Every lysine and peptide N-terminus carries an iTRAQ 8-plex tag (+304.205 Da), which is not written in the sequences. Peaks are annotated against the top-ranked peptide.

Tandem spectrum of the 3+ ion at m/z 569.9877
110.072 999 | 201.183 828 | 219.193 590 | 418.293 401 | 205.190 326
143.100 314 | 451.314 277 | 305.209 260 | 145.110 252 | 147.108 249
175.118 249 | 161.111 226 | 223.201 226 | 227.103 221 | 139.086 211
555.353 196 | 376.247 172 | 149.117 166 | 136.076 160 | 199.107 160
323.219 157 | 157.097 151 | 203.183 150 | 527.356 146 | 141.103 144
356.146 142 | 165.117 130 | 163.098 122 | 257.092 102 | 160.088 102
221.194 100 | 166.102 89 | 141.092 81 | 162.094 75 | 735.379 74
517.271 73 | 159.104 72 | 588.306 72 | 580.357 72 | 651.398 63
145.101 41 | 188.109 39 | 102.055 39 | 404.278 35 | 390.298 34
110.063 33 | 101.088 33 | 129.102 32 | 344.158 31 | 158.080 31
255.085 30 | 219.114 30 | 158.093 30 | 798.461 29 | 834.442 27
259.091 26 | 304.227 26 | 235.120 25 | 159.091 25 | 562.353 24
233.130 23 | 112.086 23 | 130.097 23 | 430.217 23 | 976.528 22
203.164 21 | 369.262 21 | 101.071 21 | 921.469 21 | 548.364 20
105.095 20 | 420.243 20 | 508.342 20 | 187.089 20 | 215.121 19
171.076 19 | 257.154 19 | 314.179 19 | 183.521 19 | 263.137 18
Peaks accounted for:
110.072,Imm-H
418.293,b1
451.314,y1
305.209,whole tag
555.353,b2
527.356,a2
356.146,internal PEE
580.357,y2
651.398,y3
102.055,Imm-E
390.298,a1
798.461,y4
Call: LHPEEFAEK - 0.99
Mods: only the fixed ones
Bond coverage: 6 of 8
Protein match: NADH dehydrogenase [ubiquinone] 1 subunit C2 (A0A3Q1GPI8)

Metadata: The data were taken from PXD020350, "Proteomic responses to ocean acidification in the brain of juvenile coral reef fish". Sample: Acanthochromis polyacanthus. Sample conditions: material: whole brain; time: juvenile, 5 weeks old; extract: protein, tryptic peptides, SCX fractionated; mixed channels: control and elevated CO2 (short-term, long-term, inter-generational) for sensitive and tolerant parental phenotypes. Peptides were produced with trypsin as the protease. For these measurements the instrument was Q Exactive HF.